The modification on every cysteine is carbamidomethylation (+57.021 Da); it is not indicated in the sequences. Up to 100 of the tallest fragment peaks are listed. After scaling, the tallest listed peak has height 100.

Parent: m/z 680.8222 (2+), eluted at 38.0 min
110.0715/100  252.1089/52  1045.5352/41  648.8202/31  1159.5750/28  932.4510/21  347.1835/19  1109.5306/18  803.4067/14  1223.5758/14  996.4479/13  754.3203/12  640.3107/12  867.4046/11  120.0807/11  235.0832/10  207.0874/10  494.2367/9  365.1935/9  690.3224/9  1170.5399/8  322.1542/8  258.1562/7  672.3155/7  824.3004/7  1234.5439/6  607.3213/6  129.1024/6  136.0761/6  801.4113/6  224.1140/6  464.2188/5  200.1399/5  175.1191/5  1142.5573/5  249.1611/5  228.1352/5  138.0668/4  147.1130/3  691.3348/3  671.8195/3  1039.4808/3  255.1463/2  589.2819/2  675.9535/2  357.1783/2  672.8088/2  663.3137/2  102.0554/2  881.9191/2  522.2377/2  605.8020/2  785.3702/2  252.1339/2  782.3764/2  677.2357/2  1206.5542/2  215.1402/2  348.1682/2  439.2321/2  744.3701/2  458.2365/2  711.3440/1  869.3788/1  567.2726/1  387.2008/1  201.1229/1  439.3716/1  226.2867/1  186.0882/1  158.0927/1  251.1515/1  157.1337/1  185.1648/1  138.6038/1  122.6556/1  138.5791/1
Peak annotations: {"102.0554": "imm E", "110.0715": "imm H", "158.0927": "y1-NH3", "175.1191": "y1", "200.1399": "internal NL-CO", "215.1402": "internal LT", "224.1140": "a2", "228.1352": "internal NL", "235.0832": "b2-NH3", "252.1089": "b2", "258.1562": "y2-CH4SO", "322.1542": "y2", "347.1835": "b3-H2O", "348.1682": "b3-NH3", "357.1783": "internal NLE", "365.1935": "b3", "387.2008": "y3-CH4SO", "458.2365": "y4-CH4SO", "494.2367": "b4", "522.2377": "y4", "607.3213": "b5", "648.8202": "precursor-CH4SO++", "671.8195": "precursor-H2O++", "690.3224": "y6-CH4SO", "691.3348": "b6-NH3", "754.3203": "y6", "803.4067": "y7-CH4SO", "867.4046": "y7", "932.4510": "y8-CH4SO", "996.4479": "y8", "1039.4808": "b9", "1045.5352": "y9-CH4SO", "1109.5306": "y9", "1159.5750": "y10-CH4SO", "1206.5542": "y10-NH3", "1223.5758": "y10"}
Possible sequences: {"HNLELTMAEM(ox)R": "confident, 99%"}
Elemental formula: C55H93N17O19S2 | Protein match: MYND-type zinc finger-containing chromatin reader ZMYND8 (ZMYND8, Q9ULU4) | Residues: 983-993

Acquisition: Source organism: Homo sapiens. Recorded for this sample: strain: U2OS; treatment: untreated; time: 0 h; extract: His10-SUMO-2 conjugate purification (denaturing). Peptides were produced with trypsin as the protease. The peptide ions were fragmented by HCD.